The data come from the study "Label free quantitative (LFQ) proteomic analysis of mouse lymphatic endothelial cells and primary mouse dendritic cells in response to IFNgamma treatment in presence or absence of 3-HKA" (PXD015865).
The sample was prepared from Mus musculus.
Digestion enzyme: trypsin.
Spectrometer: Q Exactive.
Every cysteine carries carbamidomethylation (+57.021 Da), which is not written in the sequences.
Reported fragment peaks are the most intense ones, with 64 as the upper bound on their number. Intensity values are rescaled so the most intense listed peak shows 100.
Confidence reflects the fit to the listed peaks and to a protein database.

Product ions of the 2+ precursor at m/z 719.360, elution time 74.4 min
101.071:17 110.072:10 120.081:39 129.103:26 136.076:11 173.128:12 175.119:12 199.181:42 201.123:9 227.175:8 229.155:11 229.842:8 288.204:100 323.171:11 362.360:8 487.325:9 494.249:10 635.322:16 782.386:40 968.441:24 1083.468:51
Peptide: LLQDGEFTMDLR
Probability correct: 99%
Calculated monoisotopic mass: 1436.6970 Da | Bonds covered: 7 of 11 | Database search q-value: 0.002 | From protein: Profilin-1 (Pfn1, P62962) | Species: Mus musculus | Observed mass: 1436.705 Da | Order not shown by the fragments: G5-E6, T8-D10
What each peak is:
* 175.119 = y1
* 288.204 = y2
* 635.322 = y5
* 782.386 = y6
* 968.441 = y8
* 1083.468 = y9
* 227.175 = b2
* 199.181 = a2
* 101.071 = imm(Q)
* 120.081 = imm(F)